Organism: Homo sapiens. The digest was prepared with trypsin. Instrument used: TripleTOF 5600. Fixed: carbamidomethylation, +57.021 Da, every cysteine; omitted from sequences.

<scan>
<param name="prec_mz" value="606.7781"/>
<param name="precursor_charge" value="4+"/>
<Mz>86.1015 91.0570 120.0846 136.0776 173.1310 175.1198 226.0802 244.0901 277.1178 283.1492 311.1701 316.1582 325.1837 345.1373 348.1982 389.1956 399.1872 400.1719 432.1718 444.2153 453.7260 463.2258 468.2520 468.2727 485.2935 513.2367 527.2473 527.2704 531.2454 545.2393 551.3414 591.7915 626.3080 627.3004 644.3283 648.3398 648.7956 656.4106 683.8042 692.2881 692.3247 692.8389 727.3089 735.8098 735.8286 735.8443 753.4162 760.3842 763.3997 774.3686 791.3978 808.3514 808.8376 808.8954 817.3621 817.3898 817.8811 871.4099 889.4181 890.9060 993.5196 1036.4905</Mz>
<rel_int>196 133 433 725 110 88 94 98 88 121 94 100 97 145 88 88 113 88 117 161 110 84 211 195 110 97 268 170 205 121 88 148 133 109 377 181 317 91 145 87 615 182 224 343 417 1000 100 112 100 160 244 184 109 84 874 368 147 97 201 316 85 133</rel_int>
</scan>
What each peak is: 175.12 is y1 | 485.29 is y4 | 453.73 is y7(2+) | 591.79 is y9(2+) | 648.80 is y10(2+) | 692.32 is y11(2+) | 735.83 is y12(2+) | 817.36 is y13(2+) | 545.24 is y13(3+) | 890.91 is y14(2+) | 444.22 is b4 | 531.25 is b5 | 644.33 is b6 | 791.40 is b7 | 468.27 is y4-NH3 | 760.38 is y6-NH3 | 889.42 is y7-NH3 | 1036.49 is y8-NH3 | 683.80 is y11-NH3(2+) | 727.31 is y12-NH3(2+) | 808.35 is y13-H2O(2+) | 808.84 is y13-NH3(2+) | 311.17 is b3-H2O | 513.24 is b5-H2O | 626.31 is b6-H2O | 627.30 is b6-NH3 | 774.37 is b7-NH3 | 173.13 is a2 | 763.40 is a7 | 277.12 is EF internal | 432.17 is TQDS internal | 136.08 is Imm-Y
What it could be:
* VTQDSLFYSSNEFEEYPGRR (99%)
Molecular formula: C107H154N28O37; Precursor mass error: -8.1 ppm; Intensity explained: 57%; Bonds covered: 11 of 19; Protein match: Prolyl endopeptidase FAP (FAP, Q12884); Protein's organism: Homo sapiens; Neutral mass: 2423.083 Da; Stretches of unproven order: V1-D4, E12-F13, E14-Y16, P17-R19